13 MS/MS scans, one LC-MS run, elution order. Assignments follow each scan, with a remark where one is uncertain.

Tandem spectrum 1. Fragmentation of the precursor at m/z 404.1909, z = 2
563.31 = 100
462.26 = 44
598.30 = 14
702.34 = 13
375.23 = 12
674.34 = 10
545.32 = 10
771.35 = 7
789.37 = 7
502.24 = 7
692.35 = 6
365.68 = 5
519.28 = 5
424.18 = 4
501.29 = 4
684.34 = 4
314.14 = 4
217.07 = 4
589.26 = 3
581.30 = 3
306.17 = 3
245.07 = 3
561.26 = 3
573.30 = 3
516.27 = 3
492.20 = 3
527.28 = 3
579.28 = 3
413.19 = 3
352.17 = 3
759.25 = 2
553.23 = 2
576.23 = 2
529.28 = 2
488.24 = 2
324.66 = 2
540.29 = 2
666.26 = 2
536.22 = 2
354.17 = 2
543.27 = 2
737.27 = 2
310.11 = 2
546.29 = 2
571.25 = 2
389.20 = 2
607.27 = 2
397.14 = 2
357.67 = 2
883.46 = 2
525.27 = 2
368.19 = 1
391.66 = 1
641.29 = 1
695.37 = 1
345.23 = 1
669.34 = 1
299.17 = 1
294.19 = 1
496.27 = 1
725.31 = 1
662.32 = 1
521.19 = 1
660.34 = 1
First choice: DETSLSR (fairly high)
Peaks accounted for:
563.31,y5
462.26,y4
375.23,y3
674.34,y6-H2O
545.32,y5-H2O
692.35,y6
546.29,y5-NH3
389.20,TSLS internal

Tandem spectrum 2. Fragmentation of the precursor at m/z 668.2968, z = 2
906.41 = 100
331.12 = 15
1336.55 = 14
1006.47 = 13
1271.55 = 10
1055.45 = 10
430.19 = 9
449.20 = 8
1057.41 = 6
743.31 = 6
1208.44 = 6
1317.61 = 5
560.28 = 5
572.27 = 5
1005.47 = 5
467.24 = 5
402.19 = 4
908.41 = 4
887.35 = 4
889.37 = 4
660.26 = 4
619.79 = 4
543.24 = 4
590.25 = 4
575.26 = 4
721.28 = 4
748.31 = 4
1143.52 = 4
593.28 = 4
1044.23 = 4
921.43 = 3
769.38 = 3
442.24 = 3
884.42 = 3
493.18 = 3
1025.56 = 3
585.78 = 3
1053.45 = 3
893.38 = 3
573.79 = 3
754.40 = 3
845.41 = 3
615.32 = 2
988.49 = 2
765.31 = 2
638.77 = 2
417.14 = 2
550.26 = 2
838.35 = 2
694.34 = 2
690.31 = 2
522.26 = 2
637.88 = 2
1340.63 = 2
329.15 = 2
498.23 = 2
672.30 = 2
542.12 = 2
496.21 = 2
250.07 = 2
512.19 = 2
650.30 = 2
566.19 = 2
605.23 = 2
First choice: SDQVPDTESETK (very low)
Peaks accounted for:
906.41,y8
331.12,b3
430.19,b4
743.31,b7
1005.47,y9
402.19,a4
889.37,y8-NH3
575.26,y5-H2O
593.28,y5

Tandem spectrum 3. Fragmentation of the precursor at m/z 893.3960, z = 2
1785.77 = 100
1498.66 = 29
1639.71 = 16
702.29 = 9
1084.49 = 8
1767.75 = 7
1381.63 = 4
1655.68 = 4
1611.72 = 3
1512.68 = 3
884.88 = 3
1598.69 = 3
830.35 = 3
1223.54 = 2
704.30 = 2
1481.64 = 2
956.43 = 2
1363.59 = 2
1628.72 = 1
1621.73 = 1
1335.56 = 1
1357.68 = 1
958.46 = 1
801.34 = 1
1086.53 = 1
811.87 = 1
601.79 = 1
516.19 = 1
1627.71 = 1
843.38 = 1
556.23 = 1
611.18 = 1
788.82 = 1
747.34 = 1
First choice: GTEPQDEAKQPAEEEQ (fairly high)
Peaks accounted for:
1785.77,prec
1498.66,y13
1639.71,b15
702.29,y6
1084.49,b10
1381.63,b13
1611.72,a15
884.88,prec-NH3++
830.35,y7
1481.64,y13-NH3
956.43,b9
1363.59,b13-H2O
1628.72,y14 13C
1621.73,b15-H2O
958.46,y8
516.19,y4-H2O
1627.71,y14
556.23,PAEEE internal

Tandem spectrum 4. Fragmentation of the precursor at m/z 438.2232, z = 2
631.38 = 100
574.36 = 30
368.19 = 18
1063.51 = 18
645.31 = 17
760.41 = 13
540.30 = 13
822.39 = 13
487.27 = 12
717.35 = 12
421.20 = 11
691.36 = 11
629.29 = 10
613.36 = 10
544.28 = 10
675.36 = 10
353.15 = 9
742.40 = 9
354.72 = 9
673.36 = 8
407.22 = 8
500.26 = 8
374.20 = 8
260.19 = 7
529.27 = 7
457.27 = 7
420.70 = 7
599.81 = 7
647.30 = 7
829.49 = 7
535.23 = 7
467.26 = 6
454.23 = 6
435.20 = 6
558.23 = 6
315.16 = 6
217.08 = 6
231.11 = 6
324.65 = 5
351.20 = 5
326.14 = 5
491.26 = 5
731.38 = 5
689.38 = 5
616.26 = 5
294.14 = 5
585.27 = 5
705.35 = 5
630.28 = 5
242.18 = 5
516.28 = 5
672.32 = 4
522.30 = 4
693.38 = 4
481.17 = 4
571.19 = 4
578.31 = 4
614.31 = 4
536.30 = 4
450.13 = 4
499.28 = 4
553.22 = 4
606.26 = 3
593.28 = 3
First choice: DEGNSILK (fairly high)
Peaks accounted for:
631.38,y6
574.36,y5
760.41,y7
613.36,y6-H2O
742.40,y7-H2O
260.19,y2
217.08,a2
616.26,b6

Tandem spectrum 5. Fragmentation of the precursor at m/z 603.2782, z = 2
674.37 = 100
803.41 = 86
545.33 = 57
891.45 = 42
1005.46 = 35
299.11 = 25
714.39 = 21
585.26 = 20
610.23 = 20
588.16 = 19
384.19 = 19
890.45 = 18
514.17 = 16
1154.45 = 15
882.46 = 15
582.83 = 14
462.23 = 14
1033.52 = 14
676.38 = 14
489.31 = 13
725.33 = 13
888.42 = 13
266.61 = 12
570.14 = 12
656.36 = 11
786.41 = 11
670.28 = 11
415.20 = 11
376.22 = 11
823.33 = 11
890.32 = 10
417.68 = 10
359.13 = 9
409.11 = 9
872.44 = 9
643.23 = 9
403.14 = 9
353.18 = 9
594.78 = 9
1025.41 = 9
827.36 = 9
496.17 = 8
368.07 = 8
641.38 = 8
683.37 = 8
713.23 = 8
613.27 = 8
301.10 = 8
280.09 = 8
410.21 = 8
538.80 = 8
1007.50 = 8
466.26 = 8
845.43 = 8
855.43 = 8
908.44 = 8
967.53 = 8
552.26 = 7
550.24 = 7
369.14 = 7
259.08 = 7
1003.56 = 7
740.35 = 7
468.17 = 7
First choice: EADSEEGLDLK (high)
Peaks accounted for:
674.37,y6
803.41,y7
545.33,y5
1005.46,y9
890.45,y8
514.17,b5-H2O
656.36,y6-H2O
872.44,y8-H2O
403.14,b4
594.78,prec-NH3++

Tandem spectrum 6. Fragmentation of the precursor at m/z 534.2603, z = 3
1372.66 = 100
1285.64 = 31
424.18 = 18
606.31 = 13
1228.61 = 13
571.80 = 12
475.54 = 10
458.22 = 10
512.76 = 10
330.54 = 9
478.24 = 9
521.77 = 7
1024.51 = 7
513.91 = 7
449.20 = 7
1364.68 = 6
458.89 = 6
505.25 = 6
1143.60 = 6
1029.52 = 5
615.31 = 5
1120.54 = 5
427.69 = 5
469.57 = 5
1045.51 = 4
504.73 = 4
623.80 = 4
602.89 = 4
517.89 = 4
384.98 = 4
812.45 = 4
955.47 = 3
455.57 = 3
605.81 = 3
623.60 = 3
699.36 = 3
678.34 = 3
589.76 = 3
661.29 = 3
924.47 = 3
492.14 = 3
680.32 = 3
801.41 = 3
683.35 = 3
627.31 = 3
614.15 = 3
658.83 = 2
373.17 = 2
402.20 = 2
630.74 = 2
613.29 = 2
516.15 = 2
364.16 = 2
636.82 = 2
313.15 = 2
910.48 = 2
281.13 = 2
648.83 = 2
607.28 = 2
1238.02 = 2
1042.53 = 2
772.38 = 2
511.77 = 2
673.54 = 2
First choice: EVSGSVSPGTKSEVHT (low)
Peaks accounted for:
1372.66,y14
1285.64,y13
606.31,y12-NH3++
1228.61,y12
512.76,y10-H2O++
478.24,y9++
521.77,y10++
1024.51,y10-H2O
1029.52,b11
955.47,y9
605.81,y12-H2O++
801.41,y7
683.35,y6-NH3
373.17,b4
1042.53,y10

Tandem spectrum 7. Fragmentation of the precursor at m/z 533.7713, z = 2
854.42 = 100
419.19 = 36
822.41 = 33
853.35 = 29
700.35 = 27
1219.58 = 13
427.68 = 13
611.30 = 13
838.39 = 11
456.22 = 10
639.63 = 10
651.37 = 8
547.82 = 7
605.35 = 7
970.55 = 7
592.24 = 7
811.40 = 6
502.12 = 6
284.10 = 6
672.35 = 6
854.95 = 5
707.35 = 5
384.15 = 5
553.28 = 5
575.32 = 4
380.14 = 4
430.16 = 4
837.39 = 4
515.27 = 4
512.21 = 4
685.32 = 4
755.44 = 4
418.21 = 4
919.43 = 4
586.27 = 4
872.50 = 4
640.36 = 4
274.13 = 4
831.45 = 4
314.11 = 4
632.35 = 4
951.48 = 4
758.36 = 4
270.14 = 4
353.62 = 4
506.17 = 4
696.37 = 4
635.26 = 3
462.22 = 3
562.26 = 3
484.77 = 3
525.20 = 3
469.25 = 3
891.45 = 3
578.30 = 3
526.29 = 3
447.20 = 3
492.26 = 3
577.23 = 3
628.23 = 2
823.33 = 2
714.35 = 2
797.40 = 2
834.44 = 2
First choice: FPPPNFPGPP (high)
Peaks accounted for:
854.42,b8
822.41,y8
700.35,b6
456.22,PPNF internal
672.35,a6
553.28,b5
837.39,b8-NH3
951.48,b9
270.14,y3
797.40,b7

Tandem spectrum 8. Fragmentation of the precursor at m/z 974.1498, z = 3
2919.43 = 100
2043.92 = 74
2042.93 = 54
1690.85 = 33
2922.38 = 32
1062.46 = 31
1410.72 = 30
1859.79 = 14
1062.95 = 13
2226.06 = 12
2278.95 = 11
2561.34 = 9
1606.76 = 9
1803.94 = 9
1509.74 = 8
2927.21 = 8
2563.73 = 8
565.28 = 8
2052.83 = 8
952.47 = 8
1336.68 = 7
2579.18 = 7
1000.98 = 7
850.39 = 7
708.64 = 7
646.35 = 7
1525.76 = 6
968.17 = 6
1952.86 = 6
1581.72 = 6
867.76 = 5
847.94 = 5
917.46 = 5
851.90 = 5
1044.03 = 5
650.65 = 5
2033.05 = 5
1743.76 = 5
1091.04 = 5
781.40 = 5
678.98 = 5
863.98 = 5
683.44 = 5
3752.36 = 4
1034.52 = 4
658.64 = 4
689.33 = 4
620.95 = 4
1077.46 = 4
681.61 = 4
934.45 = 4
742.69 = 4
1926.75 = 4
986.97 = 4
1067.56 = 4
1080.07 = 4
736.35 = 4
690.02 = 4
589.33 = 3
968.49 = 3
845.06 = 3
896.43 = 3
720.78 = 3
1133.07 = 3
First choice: RALPPNTSNAEENDPPTVELQGGLM[Oxidation]PR via the M+1 peak (very low); alternatively RALPPNTSN[Deamidated]AEENDPPTVELQGGLM[Oxidation]PR (very low); alternatively RALPPN[Deamidated]TSNAEENDPPTVELQGGLM[Oxidation]PR (very low)
Peaks accounted for for the first candidate:
1410.72,y13
1606.76,b15
952.47,b18++
2579.18,y24
1525.76,y14
689.33,b13-NH3++

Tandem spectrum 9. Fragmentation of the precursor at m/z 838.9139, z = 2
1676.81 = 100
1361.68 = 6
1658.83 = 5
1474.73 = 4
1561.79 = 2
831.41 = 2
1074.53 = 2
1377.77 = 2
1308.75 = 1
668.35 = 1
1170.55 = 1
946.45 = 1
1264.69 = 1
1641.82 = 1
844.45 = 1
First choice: DSISSLKDYWSTFK (fairly high)
Peaks accounted for:
1676.81,prec
1361.68,y11
1561.79,y13
831.41,y6
1074.53,y8
668.35,y5

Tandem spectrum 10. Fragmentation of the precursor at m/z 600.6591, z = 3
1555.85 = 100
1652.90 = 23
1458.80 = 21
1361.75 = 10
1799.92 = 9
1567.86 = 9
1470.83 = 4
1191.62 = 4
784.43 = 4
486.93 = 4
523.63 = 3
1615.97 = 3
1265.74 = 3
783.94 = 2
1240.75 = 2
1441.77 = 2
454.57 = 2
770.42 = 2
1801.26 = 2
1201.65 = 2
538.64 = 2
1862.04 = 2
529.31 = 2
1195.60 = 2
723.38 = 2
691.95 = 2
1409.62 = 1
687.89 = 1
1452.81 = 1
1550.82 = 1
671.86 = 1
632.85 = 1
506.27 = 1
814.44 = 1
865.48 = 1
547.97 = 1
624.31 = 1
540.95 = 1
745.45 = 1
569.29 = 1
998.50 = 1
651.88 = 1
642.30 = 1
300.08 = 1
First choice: FPPPPPFRPPPFGPPR (very low)
Peaks accounted for:
1555.85,y14
1652.90,y15
1458.80,y13
1361.75,y12
486.93,y13+++
1441.77,y13-NH3
632.85,y11++

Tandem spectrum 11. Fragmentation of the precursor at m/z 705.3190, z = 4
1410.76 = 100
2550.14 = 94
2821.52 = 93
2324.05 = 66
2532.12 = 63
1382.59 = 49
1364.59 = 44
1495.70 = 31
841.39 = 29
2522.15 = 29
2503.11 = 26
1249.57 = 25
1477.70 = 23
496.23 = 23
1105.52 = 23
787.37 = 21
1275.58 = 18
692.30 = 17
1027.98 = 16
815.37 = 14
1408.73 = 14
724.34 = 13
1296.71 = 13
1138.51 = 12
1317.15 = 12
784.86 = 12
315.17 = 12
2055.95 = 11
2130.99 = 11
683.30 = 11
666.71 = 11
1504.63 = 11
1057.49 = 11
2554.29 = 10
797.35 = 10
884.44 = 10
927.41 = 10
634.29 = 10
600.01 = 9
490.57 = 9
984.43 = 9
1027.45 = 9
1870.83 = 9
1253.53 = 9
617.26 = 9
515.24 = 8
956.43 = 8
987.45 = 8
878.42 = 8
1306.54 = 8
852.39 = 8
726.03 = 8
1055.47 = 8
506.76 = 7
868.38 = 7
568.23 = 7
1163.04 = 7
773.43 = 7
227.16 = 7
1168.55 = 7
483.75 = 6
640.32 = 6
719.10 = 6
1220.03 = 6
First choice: EFDGKTHPGGPGSDLAGFFHPDGPEYS (medium)
Peaks accounted for:
2550.14,b25
2324.05,b23
2532.12,b25-H2O
1382.59,b14
1364.59,b14-H2O
1495.70,b15
2522.15,a25
1249.57,b13-H2O
1105.52,b11-H2O
787.37,a7
1275.58,b25++
1027.98,b20++
815.37,b7
683.30,b14-NH3++
797.35,b7-H2O
634.29,b13++

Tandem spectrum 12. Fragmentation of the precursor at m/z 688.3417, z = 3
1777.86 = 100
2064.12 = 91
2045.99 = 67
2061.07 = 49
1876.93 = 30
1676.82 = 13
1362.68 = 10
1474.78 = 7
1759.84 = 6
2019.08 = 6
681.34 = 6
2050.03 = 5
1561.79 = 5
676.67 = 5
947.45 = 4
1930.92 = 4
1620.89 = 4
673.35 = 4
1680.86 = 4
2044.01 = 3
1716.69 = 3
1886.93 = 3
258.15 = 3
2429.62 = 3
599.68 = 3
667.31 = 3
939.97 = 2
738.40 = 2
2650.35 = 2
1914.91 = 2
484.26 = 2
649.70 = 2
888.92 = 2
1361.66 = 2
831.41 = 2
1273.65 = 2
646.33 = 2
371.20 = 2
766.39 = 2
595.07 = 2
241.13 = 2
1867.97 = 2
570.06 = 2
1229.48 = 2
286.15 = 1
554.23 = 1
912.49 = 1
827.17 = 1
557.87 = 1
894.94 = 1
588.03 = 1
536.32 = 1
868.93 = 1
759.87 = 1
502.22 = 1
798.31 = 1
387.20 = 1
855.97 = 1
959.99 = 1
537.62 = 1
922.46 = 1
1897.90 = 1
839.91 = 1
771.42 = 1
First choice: WVTDSISSLKDYWSTFK (fairly high)
Peaks accounted for:
1777.86,y15
1876.93,y16
1676.82,y14
1759.84,y15-H2O
681.34,y11++
1561.79,y13
1361.66,y11
831.41,y6

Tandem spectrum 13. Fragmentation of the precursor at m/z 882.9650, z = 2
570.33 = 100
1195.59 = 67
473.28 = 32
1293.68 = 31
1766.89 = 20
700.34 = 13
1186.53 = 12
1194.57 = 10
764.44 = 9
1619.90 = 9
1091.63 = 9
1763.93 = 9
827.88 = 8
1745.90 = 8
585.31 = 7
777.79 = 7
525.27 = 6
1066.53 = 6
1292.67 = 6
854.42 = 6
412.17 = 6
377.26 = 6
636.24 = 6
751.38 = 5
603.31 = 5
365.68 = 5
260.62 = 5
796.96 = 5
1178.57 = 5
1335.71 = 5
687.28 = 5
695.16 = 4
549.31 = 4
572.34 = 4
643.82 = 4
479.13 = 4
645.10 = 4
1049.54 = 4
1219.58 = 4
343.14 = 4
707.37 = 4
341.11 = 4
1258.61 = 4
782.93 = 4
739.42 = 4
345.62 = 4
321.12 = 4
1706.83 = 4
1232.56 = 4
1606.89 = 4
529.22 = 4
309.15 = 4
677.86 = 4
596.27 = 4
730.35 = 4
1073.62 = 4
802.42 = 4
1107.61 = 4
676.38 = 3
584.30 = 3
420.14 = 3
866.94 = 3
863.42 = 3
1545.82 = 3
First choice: FPPPNFPGPPFPPPIF (medium)
Peaks accounted for:
570.33,y5
1195.59,b11
473.28,y4
700.34,b6
854.42,b8
1178.57,b11-NH3

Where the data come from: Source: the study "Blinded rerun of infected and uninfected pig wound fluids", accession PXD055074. Taxonomy: Sus scrofa domesticus. The sample: material: wound fluid from dressing; time: 24 hours post infection (day 1); extract: endogenous peptides (30 kDa filtrate). The peptides result from digestion with trypsin. Measurements were performed with timsTOF HT as the instrument.